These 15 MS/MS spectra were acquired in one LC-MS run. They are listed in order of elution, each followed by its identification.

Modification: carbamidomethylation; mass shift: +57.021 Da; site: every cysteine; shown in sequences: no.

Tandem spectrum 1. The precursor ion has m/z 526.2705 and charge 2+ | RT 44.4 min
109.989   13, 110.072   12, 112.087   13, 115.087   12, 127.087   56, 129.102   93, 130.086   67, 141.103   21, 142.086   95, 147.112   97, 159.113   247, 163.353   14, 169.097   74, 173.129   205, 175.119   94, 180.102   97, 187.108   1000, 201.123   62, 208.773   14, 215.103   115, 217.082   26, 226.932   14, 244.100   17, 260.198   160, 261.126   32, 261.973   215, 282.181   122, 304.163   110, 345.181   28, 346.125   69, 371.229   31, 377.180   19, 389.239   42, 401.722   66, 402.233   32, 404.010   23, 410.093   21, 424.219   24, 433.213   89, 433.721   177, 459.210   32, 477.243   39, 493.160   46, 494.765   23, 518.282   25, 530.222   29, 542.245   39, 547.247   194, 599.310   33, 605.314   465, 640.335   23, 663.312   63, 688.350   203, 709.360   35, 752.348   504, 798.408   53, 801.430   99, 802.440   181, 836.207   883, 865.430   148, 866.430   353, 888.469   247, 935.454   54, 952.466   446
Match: VSLM(ox)SEELK
Match confidence: high
Other possibilities: none in contention
Mass error: -0.3 ppm
Ion assignments: 147.11 y1; 260.20 y2; 389.24 y3; 518.28 y4; 605.31 y5; 752.35 y6; 865.43 y7; 952.47 y8; 187.11 b2; 129.10 y1-H2O; 130.09 y1-NH3; 371.23 y3-H2O; 688.35 y6-CH4SO; 801.43 y7-CH4SO; 424.22 y7-H2O^2+; 888.47 y8-CH4SO; 169.10 b2-H2O; 282.18 b3-H2O; 159.11 a2; 173.13 int SL-CO; 201.12 int SL; 217.08 int SE; 261.13 int LM(ox); 346.13 int SEE; 459.21 int SEEL; 493.16 int M(ox)SEE

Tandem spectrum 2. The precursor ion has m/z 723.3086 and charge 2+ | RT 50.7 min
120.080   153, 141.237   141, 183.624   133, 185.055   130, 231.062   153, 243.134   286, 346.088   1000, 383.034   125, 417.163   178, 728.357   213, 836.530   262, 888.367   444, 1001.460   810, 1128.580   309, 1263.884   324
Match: DDDVICTTEYSK
Match confidence: fairly high
Other possibilities: none in contention
Mass error: -0.1 ppm
Ion assignments: 728.36 y6; 888.37 y7; 1001.46 y8; 231.06 b2; 346.09 b3

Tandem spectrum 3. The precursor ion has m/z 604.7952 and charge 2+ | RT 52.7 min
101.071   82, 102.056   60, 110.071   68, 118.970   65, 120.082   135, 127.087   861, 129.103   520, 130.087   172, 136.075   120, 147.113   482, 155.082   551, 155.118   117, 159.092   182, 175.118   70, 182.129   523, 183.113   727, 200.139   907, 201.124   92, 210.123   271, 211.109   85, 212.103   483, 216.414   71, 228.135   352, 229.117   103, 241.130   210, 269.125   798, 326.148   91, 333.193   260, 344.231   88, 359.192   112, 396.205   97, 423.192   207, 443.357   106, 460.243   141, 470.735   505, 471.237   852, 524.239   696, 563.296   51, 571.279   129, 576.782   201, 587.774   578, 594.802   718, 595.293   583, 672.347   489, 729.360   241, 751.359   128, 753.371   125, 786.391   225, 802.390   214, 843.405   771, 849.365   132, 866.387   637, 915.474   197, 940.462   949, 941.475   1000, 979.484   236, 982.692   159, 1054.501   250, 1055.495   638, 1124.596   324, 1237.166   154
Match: GPGGPGGGPGGGAWK
Match confidence: high
Other possibilities: none in contention
Mass error: +2.0 ppm
Ion assignments: 147.11 y1; 333.19 y2; 672.35 y7; 729.36 y8; 786.39 y9; 843.41 y10; 940.46 y11; 470.74 y11^2+; 1054.50 y13; 155.08 b2; 212.10 b3; 269.13 b4; 423.19 b6; 129.10 y1-H2O; 130.09 y1-NH3; 127.09 a2; 241.13 a4; 159.09 imm W

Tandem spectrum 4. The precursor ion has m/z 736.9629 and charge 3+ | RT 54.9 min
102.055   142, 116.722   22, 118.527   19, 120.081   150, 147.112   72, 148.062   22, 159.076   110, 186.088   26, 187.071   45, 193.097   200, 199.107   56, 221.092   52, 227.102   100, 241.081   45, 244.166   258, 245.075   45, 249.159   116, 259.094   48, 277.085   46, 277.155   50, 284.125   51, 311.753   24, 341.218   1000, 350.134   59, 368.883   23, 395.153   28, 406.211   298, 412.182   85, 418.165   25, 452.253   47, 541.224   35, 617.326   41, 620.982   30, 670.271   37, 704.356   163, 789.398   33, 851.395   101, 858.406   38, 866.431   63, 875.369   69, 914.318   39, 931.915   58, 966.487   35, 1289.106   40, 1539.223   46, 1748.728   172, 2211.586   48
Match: DAPEGQEEEDEEM(ox)SFEPPK
Match confidence: fairly high
Other possibilities: none in contention
Mass error: -0.9 ppm
Ion assignments: 147.11 y1; 244.17 y2; 341.22 y3; 617.33 y5; 704.36 y6; 851.40 y7; 187.07 b2; 284.13 b3; 452.25 y4-H2O; 395.15 b4-H2O; 159.08 a2; 186.09 int GQ; 199.11 int PE-CO; 227.10 int PE; 241.08 int EE-H2O; 245.08 int ED; 259.09 int EE; 277.09 int EM(ox); 412.18 int PEGQ; 541.22 int PEGQE; 102.06 imm E; 120.08 imm F

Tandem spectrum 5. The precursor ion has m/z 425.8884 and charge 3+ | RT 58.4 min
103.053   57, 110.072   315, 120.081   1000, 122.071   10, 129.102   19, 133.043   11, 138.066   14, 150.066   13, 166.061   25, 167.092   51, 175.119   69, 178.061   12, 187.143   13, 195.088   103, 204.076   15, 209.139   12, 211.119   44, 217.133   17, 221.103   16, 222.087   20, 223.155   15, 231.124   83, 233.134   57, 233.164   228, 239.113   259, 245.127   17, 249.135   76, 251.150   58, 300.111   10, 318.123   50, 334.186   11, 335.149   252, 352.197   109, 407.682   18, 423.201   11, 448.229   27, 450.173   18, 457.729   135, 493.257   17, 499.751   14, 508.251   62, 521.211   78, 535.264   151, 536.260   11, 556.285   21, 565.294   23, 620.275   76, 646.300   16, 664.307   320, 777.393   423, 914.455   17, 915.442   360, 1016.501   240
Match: FITHLESLCR
Match confidence: high
Other possibilities: none in contention
Mass error: -0.6 ppm
Ion assignments: 175.12 y1; 335.15 y2; 448.23 y3; 535.26 y4; 664.31 y5; 777.39 y6; 914.46 y7; 457.73 y7^2+; 508.25 y8^2+; 318.12 y2-NH3; 646.30 y5-H2O; 556.29 y9-NH3^2+; 233.16 a2; 211.12 int TH-CO; 221.10 int TH-H2O; 223.16 int HL-CO; 239.11 int TH; 251.15 int HL; 334.19 int ITH-H2O; 352.20 int ITH; 110.07 imm H; 120.08 imm F; 133.04 imm C(cam)

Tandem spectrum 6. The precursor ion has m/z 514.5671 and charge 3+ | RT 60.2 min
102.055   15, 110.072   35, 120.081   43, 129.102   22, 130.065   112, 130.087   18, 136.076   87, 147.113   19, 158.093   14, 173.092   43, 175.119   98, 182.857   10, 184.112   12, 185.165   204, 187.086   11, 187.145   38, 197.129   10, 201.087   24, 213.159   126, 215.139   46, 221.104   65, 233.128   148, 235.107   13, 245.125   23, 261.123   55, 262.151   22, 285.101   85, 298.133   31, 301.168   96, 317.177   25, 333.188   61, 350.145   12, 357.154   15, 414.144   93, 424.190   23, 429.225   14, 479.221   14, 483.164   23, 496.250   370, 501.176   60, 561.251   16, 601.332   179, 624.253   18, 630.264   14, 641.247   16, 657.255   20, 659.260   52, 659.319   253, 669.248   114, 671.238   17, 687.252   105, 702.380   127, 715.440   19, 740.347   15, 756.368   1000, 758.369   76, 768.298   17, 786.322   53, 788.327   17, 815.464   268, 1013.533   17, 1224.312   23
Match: M(ox)HESWVPYYASR
Match confidence: high
Other possibilities: none in contention
Mass error: +1.7 ppm
Ion assignments: 175.12 y1; 262.15 y2; 333.19 y3; 496.25 y4; 659.32 y5; 756.37 y6; 285.10 b2; 414.14 b3; 501.18 b4; 687.25 b5; 786.32 b6; 158.09 y1-NH3; 245.13 y2-NH3; 479.22 y4-NH3; 221.10 b2-CH4SO; 350.15 b3-CH4SO; 483.16 b4-H2O; 669.25 b5-H2O; 659.26 a5; 197.13 int VP; 233.13 int PY-CO; 235.11 int YA; 261.12 int PY; 102.06 imm E; 110.07 imm H; 136.08 imm Y

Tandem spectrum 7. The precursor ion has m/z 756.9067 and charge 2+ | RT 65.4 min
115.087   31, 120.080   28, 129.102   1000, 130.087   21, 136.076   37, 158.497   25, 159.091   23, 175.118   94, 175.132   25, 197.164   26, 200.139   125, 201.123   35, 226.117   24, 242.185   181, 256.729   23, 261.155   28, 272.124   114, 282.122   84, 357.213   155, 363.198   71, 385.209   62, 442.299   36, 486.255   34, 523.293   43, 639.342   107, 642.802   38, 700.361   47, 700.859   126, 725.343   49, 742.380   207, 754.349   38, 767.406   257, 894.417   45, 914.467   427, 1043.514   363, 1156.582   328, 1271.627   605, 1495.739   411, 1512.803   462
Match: LKDIEFQYLTSR
Match confidence: high
Other possibilities: none in contention
Mass error: +0.3 ppm
Ion assignments: 175.12 y1; 363.20 y3; 639.34 y5; 767.41 y6; 914.47 y7; 1043.51 y8; 1156.58 y9; 1271.63 y10; 700.36 y11^2+; 242.19 b2; 357.21 b3; 1512.80 parent; 486.26 int KDIE; 120.08 imm F; 136.08 imm Y

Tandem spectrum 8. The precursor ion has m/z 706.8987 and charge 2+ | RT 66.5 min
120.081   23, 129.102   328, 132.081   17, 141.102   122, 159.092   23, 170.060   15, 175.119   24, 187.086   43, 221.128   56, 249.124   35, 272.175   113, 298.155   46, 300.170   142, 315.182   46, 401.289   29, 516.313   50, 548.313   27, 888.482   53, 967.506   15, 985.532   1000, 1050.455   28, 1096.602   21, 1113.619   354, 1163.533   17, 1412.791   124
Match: LWKPGTVDDIIR
Match confidence: high
Other possibilities: none in contention
Mass error: +0.4 ppm
Ion assignments: 175.12 y1; 401.29 y3; 516.31 y4; 888.48 y8; 985.53 y9; 1113.62 y10; 300.17 b2; 1096.60 y10-NH3; 548.31 y10-H2O^2+; 272.18 a2; 1412.79 parent; 315.18 int WK; 159.09 imm W

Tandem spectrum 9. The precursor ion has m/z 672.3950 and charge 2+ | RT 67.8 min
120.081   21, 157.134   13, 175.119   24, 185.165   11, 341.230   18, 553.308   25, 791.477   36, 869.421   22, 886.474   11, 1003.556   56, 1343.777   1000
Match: ALRPDSVFLAVR
Match confidence: fairly high
Other possibilities: none in contention
Mass error: +2.5 ppm
Ion assignments: 175.12 y1; 791.48 y7; 1003.56 y9; 341.23 b3; 553.31 b5; 886.47 b8; 157.13 a2; 1343.78 parent; 120.08 imm F

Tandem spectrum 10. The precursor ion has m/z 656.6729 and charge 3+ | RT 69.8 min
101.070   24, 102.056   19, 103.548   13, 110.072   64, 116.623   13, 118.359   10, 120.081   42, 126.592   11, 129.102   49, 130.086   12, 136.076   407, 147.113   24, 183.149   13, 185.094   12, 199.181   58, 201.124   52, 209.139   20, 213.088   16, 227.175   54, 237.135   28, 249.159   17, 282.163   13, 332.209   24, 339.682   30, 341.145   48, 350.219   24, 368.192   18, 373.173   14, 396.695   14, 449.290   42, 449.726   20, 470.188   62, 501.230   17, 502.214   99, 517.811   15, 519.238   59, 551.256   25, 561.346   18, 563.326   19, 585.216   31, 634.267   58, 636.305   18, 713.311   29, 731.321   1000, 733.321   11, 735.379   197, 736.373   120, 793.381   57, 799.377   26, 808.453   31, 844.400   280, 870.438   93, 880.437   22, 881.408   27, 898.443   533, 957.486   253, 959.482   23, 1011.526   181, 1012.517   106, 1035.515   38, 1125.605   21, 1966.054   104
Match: HVLVNDGYILLPDQEDK
Match confidence: high
Other possibilities: none in contention
Mass error: -1.6 ppm
Ion assignments: 147.11 y1; 519.24 y4; 634.27 y5; 731.32 y6; 844.40 y7; 957.49 y8; 237.14 b2; 350.22 b3; 449.29 b4; 563.33 b5; 339.68 b6^2+; 735.38 b7; 368.19 b7^2+; 898.44 b8; 449.73 b8^2+; 1011.53 b9; 129.10 y1-H2O; 130.09 y1-NH3; 373.17 y3-H2O; 501.23 y4-H2O; 502.21 y4-NH3; 713.31 y6-H2O; 332.21 b3-H2O; 880.44 b8-H2O; 881.41 b8-NH3; 209.14 a2; 185.09 int PD-CO; 199.18 int IL-CO; 213.09 int PD; 227.18 int IL; 341.15 int PDQ; 470.19 int PDQE; 585.22 int PDQED; 101.07 imm Q; 102.06 imm E; 110.07 imm H; 136.08 imm Y

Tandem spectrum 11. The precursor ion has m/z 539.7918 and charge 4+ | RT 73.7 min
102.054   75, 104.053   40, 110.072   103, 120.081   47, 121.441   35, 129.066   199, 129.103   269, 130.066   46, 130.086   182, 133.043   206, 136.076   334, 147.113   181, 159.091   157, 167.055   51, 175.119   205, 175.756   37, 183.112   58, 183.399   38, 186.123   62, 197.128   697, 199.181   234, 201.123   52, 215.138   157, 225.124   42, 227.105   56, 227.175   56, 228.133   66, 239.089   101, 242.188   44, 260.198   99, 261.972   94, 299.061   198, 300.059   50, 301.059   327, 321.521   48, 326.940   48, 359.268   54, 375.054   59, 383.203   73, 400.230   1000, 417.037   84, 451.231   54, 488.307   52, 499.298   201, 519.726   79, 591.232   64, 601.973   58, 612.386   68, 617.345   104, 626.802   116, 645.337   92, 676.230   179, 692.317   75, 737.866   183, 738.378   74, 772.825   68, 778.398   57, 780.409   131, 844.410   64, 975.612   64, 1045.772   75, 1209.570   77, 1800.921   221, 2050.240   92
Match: EIILNVHKNEWYEEVIK
Match confidence: high
Other possibilities: none in contention
Mass error: +3.1 ppm
Ion assignments: 147.11 y1; 260.20 y2; 359.27 y3; 488.31 y4; 617.35 y5; 780.41 y6; 1209.57 y9; 737.87 y11^2+; 844.41 y13^2+; 1800.92 y14; 129.10 y1-H2O; 130.09 y1-NH3; 778.40 y12-H2O^2+; 225.12 b2-H2O; 102.05 a1; 215.14 a2; 110.07 imm H; 136.08 imm Y; 159.09 imm W

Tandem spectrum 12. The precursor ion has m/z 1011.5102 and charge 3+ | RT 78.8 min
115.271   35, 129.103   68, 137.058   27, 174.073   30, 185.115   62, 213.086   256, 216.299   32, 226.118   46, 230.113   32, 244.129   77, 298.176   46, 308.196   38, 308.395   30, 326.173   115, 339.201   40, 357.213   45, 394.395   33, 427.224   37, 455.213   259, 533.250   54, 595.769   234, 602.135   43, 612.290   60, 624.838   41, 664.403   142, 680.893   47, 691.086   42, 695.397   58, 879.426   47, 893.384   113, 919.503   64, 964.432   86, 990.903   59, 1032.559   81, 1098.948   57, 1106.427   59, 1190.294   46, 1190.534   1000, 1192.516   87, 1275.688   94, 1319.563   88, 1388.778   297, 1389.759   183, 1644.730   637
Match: DKLPPLPEGVTQIPDIEPEACSLEQEK
Match confidence: fairly high
Other possibilities: none in contention
Mass error: +0.9 ppm
Ion assignments: 533.25 y4; 964.43 y8; 1190.53 y10; 595.77 y10^2+; 1319.56 y11; 1644.73 y14; 879.43 y15^2+; 244.13 b2; 357.21 b3; 664.40 b6; 1275.69 b12; 1388.78 b13; 129.10 y1-H2O; 226.12 b2-H2O; 339.20 b3-H2O; 213.09 int PD; 230.11 int TQ; 308.20 int LPP; 455.21 int PDIE

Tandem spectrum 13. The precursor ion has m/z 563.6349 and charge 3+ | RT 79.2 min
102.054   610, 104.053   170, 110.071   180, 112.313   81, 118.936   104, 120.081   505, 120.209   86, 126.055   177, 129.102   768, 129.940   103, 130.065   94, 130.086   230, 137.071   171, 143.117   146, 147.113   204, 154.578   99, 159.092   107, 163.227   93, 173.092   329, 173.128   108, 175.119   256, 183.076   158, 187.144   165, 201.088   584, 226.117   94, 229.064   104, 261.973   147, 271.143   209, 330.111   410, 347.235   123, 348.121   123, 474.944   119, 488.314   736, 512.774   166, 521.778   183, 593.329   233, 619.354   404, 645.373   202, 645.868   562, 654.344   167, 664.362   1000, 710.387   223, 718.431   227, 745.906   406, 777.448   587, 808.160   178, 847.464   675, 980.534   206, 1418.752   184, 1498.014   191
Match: EAAEAELKEVMTVLR
Match confidence: fairly high
Other possibilities: none in contention
Mass error: +0.8 ppm
Ion assignments: 175.12 y1; 488.31 y4; 619.35 y5; 718.43 y6; 847.46 y7; 201.09 b2; 183.08 b2-H2O; 102.05 a1; 173.09 a2; 104.05 imm M

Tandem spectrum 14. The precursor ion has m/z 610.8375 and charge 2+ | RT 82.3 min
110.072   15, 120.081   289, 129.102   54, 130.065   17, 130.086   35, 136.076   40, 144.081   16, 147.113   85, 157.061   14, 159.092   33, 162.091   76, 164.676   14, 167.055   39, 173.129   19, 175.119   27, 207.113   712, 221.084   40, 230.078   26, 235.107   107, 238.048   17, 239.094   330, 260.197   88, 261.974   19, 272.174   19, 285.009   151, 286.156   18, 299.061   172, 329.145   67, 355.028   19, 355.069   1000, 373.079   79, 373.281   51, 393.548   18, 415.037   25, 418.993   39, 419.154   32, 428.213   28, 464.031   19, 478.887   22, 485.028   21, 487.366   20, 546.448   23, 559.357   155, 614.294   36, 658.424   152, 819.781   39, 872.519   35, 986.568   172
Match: SFDNVVWLIK
Match confidence: high
Other possibilities: none in contention
Mass error: +0.3 ppm
Ion assignments: 147.11 y1; 260.20 y2; 373.28 y3; 559.36 y4; 658.42 y5; 986.57 y8; 235.11 b2; 129.10 y1-H2O; 130.09 y1-NH3; 207.11 a2; 230.08 int DN; 286.16 int VW; 329.15 int DNV; 428.21 int DNVV; 120.08 imm F; 159.09 imm W

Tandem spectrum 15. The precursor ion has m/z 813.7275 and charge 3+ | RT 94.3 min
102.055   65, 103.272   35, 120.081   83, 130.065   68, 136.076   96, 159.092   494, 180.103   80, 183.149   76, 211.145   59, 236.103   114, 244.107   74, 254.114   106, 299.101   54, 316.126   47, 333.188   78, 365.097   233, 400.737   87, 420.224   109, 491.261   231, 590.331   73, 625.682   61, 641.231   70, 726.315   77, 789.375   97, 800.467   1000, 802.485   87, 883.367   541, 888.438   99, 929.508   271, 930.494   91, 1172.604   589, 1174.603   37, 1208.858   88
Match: CGM(ox)IYLEPSSLGWEPLVASWK
Match confidence: high
Other possibilities: none in contention
Mass error: -1.8 ppm
Ion assignments: 333.19 y2; 420.22 y3; 491.26 y4; 590.33 y5; 800.47 y7; 400.74 y7^2+; 929.51 y8; 1172.60 y10; 365.10 b3; 883.37 b7; 183.15 int PL-CO; 211.15 int PL; 244.11 int GW; 102.06 imm E; 136.08 imm Y; 159.09 imm W

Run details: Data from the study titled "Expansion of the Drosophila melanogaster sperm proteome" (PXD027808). The sample was obtained from Drosophila melanogaster. Sperm in LDS buffer with reducing agent, 1D SDS-PAGE, in-gel trypsin digestion; nano C18 EASY-spray column, 120 min acetonitrile gradient; Q Exactive, data-dependent Top 20 MS/MS. Conditions of this sample: strain: w1118; material: sperm from seminal vesicles; time: 7 days old; medium: cornmeal medium. The protein sample was treated with trypsin for digestion. Data acquired on Q Exactive.